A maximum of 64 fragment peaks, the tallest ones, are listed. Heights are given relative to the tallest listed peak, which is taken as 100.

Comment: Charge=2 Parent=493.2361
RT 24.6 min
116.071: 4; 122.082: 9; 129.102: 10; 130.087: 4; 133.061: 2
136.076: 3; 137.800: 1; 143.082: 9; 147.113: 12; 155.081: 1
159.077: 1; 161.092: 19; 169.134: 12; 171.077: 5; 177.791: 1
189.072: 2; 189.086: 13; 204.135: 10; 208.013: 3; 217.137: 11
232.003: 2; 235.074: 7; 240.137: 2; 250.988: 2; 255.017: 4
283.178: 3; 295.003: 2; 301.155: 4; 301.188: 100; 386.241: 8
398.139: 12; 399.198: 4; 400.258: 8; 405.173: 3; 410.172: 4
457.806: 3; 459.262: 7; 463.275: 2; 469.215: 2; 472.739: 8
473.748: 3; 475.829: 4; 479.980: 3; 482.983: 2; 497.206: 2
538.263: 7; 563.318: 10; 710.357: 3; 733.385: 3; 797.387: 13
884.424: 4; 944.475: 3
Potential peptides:
1. TSSM[Oxidation]YVPGK (0.99)
Mods: oxidation on M4
Monoisotopic mass: 984.4586 Da
Explained intensity: 67%
Bonds covered: 8 of 8
Neutral mass: 984.458 Da
Annotation:
116.071: 4 <?>; 122.082: 9 <?>; 129.102: 10 <y1-H2O>; 130.087: 4 <y1-NH3>; 133.061: 2 <?>
136.076: 3 <immonium Y>; 137.800: 1 <?>; 143.082: 9 <?>; 147.113: 12 <y1>; 155.081: 1 <internal PG>
159.077: 1 <?>; 161.092: 19 <a2>; 169.134: 12 <?>; 171.077: 5 <b2-H2O>; 177.791: 1 <?>
189.072: 2 <?>; 189.086: 13 <b2>; 204.135: 10 <y2>; 208.013: 3 <?>; 217.137: 11 <?>
232.003: 2 <?>; 235.074: 7 <internal SM[Oxidation]>; 240.137: 2 <?>; 250.988: 2 <?>; 255.017: 4 <?>
283.178: 3 <y3-H2O>; 295.003: 2 <?>; 301.155: 4 <?>; 301.188: 100 <y3>; 386.241: 8 <?>
398.139: 12 <internal SM[Oxidation]Y>; 399.198: 4 <y7++>; 400.258: 8 <y4>; 405.173: 3 <?>; 410.172: 4 <internal M[Oxidation]YV>
457.806: 3 <?>; 459.262: 7 <?>; 463.275: 2 <?>; 469.215: 2 <?>; 472.739: 8 <?>
473.748: 3 <?>; 475.829: 4 <?>; 479.980: 3 <?>; 482.983: 2 <?>; 497.206: 2 <internal SM[Oxidation]YV>
538.263: 7 <?>; 563.318: 10 <y5>; 710.357: 3 <y6>; 733.385: 3 <y7-CH4SO>; 797.387: 13 <y7>
884.424: 4 <y8>; 944.475: 3 <?>

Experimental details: Taxon: Homo sapiens. MS/MS fragmentation: HCD.